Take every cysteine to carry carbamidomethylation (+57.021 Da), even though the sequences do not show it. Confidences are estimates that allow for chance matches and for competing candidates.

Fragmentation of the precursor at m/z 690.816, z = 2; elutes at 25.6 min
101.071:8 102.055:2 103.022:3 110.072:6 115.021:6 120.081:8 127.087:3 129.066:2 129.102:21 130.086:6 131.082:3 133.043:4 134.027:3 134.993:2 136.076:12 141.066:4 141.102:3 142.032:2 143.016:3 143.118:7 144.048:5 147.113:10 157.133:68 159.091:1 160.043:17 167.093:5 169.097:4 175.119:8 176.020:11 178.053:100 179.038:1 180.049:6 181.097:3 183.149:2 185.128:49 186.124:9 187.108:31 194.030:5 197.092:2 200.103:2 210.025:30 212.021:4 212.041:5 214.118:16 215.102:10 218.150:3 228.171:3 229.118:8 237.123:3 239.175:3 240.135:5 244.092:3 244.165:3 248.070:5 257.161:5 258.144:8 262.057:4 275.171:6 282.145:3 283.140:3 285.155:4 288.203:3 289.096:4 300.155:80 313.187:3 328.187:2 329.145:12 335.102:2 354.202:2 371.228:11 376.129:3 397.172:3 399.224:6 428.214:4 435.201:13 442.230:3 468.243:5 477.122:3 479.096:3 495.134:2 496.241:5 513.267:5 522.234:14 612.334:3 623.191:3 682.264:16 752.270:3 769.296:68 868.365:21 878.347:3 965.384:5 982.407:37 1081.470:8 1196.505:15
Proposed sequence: ALDVNVSCSCQK - 0.99
PTMs: only the fixed ones; Theoretical neutral mass: 1379.6173 Da; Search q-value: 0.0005; Measured neutral mass: 1379.617 Da
Annotated peaks:
300.155,b(3)
769.296,y(6)
157.133,a(2)
185.128,b(2)
982.407,y(8)
187.108,internal VS
868.365,y(7)
129.102,y(1)-H2O
214.118,internal VN
682.264,y(5)
1196.505,y(10)
522.234,y(4)
435.201,y(3)
329.145,internal DVN
371.228,a(4)
147.113,y(1)
215.102,internal DV
186.124,internal VN-CO
101.071,imm. Q
1081.470,y(9)
229.118,internal LD
258.144,y(2)-NH3
399.224,b(4)
275.171,y(2)
130.086,y(1)-NH3
965.384,y(8)-NH3
248.070,internal SC
496.241,b(5)-NH3
257.161,y(2)-H2O
513.267,b(5)
133.043,imm. C(cam)
289.096,internal CQ
428.214,internal DVNV
169.097,internal VS-H2O
612.334,b(6)
376.129,internal SCQ
442.230,internal LDVN
313.187,internal VNV
752.270,y(6)-NH3
282.145,b(3)-H2O
335.102,internal SCS
495.134,internal SCSC
328.187,internal LDV

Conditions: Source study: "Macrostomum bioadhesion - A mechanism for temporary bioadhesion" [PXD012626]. Taxon: Macrostomum lignano. Proteolytic enzyme: trypsin. How were the spectra acquired? On Q Exactive, using HCD.